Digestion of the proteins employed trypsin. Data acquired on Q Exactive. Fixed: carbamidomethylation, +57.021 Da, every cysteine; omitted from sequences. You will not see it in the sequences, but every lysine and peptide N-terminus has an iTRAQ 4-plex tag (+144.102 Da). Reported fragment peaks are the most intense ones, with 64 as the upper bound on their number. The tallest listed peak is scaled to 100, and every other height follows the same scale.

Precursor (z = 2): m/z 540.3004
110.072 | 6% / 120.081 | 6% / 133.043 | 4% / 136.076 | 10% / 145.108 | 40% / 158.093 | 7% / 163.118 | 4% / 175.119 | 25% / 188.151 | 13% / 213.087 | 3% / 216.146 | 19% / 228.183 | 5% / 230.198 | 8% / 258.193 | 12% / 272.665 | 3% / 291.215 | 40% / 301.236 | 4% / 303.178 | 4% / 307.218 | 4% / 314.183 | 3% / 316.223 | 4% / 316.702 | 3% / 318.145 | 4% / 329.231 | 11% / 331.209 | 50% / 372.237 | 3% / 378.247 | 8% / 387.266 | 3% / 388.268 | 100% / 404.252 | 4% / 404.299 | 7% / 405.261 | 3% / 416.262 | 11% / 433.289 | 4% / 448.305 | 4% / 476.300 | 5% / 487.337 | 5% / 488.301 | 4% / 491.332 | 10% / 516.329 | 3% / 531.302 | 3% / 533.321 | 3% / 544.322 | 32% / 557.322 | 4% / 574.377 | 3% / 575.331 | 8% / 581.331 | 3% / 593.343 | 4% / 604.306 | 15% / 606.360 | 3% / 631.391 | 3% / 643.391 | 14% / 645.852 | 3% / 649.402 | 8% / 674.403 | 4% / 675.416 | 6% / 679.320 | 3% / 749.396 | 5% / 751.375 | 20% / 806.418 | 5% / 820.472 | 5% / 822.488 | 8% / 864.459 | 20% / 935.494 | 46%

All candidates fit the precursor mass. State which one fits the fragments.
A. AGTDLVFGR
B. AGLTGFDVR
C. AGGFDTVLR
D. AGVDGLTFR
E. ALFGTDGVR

ALFGTDGVR, listed as E. b and y ions matched: 3 for A, 5 for B, 4 for C, 5 for D and 11 for E.

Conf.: firm
Fragment annotation:
y3 331.209
tag ion 145.108
y1 175.119
y8 864.459
y7 751.375
b1 216.146
y6 604.306
a1 188.151
b2 329.231
y1-NH3 158.093
immonium F 120.081
b3 476.300
b7 806.418
b6 749.396
a3 448.305
a2 301.236
b4 533.321
prec-H2O^2+ 531.302
y3-NH3 314.183